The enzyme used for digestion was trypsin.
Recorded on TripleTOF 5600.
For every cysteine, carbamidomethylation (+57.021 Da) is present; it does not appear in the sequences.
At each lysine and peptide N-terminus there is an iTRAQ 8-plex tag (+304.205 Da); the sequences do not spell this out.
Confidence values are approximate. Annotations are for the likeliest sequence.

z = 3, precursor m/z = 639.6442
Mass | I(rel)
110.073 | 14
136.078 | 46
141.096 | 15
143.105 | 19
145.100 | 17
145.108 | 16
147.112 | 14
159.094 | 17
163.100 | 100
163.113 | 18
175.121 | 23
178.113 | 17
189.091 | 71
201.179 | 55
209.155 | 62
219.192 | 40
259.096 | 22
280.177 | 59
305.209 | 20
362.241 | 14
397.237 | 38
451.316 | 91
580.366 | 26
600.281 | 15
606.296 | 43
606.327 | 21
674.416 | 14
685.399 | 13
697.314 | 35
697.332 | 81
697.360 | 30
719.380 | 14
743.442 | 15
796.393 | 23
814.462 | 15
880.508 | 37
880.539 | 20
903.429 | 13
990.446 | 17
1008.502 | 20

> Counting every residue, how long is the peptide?
Residue count: 14.

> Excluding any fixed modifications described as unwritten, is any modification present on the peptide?
No reportable modification.

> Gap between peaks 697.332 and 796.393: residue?
A gap of 99.061 fits valine (V), residue mass 99.068.

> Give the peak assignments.
y1: 175.121
y4: 600.281
y5: 697.332
y6: 796.393
b1: 362.241
b3: 606.296
b4: 719.380
b6-H2O: 903.429
Imm-Y: 136.078

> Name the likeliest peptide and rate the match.
1) GEDLDSSLVPFYDR 0.99

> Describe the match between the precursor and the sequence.
From the calculated m/z, 639.6563, an error of -18.9 ppm follows.